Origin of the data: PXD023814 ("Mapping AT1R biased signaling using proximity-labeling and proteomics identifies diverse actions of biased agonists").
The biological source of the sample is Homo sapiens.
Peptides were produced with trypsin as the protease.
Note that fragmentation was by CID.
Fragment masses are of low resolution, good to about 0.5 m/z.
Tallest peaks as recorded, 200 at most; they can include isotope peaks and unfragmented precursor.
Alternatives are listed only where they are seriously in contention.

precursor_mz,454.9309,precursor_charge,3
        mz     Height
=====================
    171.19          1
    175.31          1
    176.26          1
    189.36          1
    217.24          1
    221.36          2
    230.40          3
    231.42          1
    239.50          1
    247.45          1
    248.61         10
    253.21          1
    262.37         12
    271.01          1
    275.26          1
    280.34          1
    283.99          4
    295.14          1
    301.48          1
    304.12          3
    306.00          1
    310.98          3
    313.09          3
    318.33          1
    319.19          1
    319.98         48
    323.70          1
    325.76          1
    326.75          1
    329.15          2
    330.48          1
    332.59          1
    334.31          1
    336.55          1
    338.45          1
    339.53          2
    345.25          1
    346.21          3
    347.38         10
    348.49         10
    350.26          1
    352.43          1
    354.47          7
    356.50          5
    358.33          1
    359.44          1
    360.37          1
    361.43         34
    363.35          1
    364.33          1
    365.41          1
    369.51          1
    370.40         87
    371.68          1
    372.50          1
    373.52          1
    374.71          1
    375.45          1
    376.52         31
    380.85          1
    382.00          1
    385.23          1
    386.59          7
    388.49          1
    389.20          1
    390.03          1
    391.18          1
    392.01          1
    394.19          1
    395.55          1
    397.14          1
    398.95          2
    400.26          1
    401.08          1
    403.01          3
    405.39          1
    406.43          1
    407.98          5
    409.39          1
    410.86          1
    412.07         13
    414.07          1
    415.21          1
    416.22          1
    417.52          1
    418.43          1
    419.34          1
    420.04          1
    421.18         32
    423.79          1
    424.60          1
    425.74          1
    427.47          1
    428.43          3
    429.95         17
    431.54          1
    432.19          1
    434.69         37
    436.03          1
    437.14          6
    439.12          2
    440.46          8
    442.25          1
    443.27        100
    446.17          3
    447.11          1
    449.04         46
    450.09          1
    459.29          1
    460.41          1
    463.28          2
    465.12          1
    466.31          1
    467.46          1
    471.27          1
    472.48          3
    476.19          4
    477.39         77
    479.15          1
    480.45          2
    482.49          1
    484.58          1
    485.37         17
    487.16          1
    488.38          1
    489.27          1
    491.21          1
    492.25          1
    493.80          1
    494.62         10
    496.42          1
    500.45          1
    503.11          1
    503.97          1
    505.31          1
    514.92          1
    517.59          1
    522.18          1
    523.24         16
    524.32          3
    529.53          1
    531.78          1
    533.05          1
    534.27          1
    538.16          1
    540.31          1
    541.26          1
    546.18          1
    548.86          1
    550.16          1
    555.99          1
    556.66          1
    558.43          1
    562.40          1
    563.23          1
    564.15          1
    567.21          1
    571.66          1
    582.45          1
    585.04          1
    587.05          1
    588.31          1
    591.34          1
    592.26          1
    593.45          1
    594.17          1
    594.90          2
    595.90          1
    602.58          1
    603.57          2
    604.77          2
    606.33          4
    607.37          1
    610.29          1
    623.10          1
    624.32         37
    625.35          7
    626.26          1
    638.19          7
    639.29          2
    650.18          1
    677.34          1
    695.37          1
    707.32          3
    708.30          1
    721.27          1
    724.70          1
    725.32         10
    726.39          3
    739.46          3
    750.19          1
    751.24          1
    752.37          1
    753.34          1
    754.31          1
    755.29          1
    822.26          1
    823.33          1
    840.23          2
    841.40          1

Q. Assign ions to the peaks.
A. 477.39 y2 +TK(tmt), 624.32 y3 +F, 725.32 y4 +T, 421.18 y5++ +D, 523.24 b3 +(tmt)-VGH, 262.37 b3++, 638.19 b4 +D, 319.98 b4++, 739.46 b5 +T, 370.40 b5++, 494.62 b7++ +FT, 606.33 y3-H2O, 361.43 b5-H2O++, 434.69 b6-H2O++, 485.37 b7-H2O++, 412.07 y5-H2O++ or y5-NH3++, 449.04 prec-H2O+++, 524.32 b3 isotope, 607.37 y3-H2O isotope, 625.35 y3 isotope, 639.29 b4 isotope, 726.39 y4 isotope

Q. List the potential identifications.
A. (tmt)-VGHDTFTK(tmt), firm

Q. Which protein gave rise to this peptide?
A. Streptavidin (P22629, Streptomyces avidinii), residues 149 to 156.

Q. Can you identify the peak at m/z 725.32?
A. Ion y4 is the peak at m/z 725.32: the last 4 residues (TFTK), charge 1+.

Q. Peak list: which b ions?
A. b3, b4, b5 and b7.

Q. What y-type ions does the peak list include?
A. y2, y3, y4 and y5.